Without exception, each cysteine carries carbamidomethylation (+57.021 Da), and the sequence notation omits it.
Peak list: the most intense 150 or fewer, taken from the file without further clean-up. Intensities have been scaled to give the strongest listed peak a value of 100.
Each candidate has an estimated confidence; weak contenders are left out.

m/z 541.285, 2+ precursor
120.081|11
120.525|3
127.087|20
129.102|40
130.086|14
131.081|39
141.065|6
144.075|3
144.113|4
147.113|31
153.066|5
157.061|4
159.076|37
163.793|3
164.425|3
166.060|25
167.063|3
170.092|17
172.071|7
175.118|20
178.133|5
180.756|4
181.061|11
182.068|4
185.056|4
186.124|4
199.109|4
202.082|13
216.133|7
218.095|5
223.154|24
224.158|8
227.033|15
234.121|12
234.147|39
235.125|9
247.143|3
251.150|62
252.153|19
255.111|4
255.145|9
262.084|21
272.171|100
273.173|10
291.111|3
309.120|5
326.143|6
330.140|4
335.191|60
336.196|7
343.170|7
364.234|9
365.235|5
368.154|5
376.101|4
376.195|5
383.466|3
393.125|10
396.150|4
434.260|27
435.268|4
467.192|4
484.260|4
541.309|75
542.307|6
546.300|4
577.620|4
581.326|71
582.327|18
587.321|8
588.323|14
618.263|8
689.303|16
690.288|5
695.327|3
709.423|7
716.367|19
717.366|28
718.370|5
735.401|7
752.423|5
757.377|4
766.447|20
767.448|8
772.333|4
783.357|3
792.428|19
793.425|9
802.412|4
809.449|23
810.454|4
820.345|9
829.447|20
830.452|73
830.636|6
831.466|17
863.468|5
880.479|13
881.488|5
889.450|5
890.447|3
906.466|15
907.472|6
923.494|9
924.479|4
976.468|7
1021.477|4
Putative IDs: {"ASNGK[Carbamyl]FVTSK": "highly likely, 90%"}
Calculated monoisotopic mass: 1080.5564 Da
Peak assignments: 120.08 is imm(F), 129.10 is y(1)-18, 130.09 is y(1)-17, 131.08 is a(2), 141.07 is b(2)-18, 147.11 is y(1), 159.08 is b(2), 216.13 is y(2)-18, 234.15 is y(2), 255.11 is b(3)-18, 330.14 is b(4), 335.19 is y(3), 336.20 is y(3) iso1, 343.17 is int NGK[Carbamyl], 376.20 is int GK[Carbamyl]F, 434.26 is y(4), 581.33 is y(5), 582.33 is y(5) iso1, 735.40 is y(6)-17, 752.42 is y(6), 792.43 is y(7)-17, 793.43 is y(7)-17 iso1, 809.45 is y(7), 810.45 is y(7) iso1, 906.47 is y(8)-17, 907.47 is y(8)-17 iso1, 923.49 is y(8)

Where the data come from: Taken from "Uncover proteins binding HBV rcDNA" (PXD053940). The material is from Homo sapiens. Host proteins taking part in repair of hepatitis B virus relaxed circular DNA into cccDNA were sought with an in vitro repair system. Streptavidin beads carrying biotinylated HBV rcDNA, or beads without rcDNA as control, were incubated with HepG2-NTCP-K7 cell extract, and the bound proteins were identified by mass spectrometry. Cleaved with trypsin. Acquisition: HCD on Orbitrap Exploris 480.